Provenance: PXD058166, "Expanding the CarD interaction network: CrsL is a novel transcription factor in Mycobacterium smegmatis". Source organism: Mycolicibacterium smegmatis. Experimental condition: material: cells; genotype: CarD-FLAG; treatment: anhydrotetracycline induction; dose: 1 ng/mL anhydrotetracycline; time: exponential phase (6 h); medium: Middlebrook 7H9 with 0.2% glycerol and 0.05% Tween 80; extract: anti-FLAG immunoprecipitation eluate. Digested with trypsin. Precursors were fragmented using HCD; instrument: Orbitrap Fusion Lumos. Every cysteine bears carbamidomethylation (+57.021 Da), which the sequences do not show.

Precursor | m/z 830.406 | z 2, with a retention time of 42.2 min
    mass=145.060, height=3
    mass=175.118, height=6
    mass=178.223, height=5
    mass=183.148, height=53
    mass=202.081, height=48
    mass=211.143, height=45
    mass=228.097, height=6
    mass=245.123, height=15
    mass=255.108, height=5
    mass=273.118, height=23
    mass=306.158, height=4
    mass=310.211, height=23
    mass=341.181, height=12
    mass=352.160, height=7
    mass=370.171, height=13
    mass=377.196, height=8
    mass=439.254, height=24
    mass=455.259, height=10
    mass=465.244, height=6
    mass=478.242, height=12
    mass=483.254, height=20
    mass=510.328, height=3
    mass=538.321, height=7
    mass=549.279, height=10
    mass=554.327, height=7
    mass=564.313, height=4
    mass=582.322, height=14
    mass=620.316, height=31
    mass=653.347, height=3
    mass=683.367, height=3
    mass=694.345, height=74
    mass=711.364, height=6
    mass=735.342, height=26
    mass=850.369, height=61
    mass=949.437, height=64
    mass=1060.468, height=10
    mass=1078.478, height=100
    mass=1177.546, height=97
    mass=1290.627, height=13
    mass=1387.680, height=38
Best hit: SGGAPIVEVDDAATAMR
Estimated probability: 99%
Explained intensity: 97%
Protein's organism: Mycolicibacterium smegmatis
Measured neutral mass: 1658.797 Da
Order taken from the database: S1-G2
Assignments: 1078.478 = y10 | 1177.546 = y11 | 694.345 = y13^2+ | 949.437 = y9 | 850.369 = y8 | 183.148 = int PI-28 | 202.081 = b3 | 211.143 = int PI | 1387.680 = y13 | 620.316 = y6 | 735.342 = y7 | 439.254 = int PIVE | 273.118 = b4 | 310.211 = int PIV | 483.254 = b6 | 245.123 = a4 | 582.322 = b7 | 1290.627 = y12 | 370.171 = b5 | 478.242 = y4 | 1060.468 = y10-18 | 455.259 = a6 | 549.279 = y5 | 377.196 = y3 | 554.327 = a7 | 538.321 = int PIVEV | 352.160 = b5-18 | 711.364 = b8 | 465.244 = b6-18 | 175.118 = y1 | 255.108 = b4-18 | 564.313 = b7-18 | 306.158 = y2 | 653.347 = int PIVEVD | 145.060 = b2 | 683.367 = a8